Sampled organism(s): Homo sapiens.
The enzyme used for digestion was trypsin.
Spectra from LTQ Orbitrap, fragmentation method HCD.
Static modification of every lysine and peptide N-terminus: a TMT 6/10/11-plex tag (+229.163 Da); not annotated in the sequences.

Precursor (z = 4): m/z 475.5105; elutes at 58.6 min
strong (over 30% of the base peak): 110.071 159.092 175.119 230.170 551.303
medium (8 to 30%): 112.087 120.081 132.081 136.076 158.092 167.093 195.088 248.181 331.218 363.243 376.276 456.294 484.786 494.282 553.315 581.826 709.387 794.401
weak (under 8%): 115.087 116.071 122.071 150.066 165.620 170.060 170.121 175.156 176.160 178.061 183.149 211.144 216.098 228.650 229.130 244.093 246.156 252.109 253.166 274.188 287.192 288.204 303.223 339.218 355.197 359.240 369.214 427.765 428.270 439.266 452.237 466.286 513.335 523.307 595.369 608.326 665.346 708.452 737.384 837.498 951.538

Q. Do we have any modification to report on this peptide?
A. No, none.

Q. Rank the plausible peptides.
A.
1. TYGWGHNELRPIAR (almost certain)

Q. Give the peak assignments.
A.
H immonium 110.071
R-NH3 immonium 112.087
Y immonium 136.076
y1-NH3 158.092
W immonium 159.092
internal GH-CO 167.093
y1 175.119
internal PI-CO 183.149
internal GH 195.088
internal PI 211.144
internal NE-CO 216.098
y4^2 228.650
y2-NH3 229.130
whole tag 230.170
internal NE 244.093
y2 246.156
internal HN 252.109
a1 303.223
b1 331.218
y3 359.240
y6^2 363.243
y9^3 369.214
y7^2 427.765
y4-NH3 439.266
y4 456.294
a2 466.286
y8^2 484.786
b2 494.282
a3 523.307
b3 551.303
y9^2 553.315
y10^2 581.826
y5-NH3 595.369
y6-NH3 708.452
a4 709.387
b4 737.384
b5 794.401
y7-NH3 837.498
y8-NH3 951.538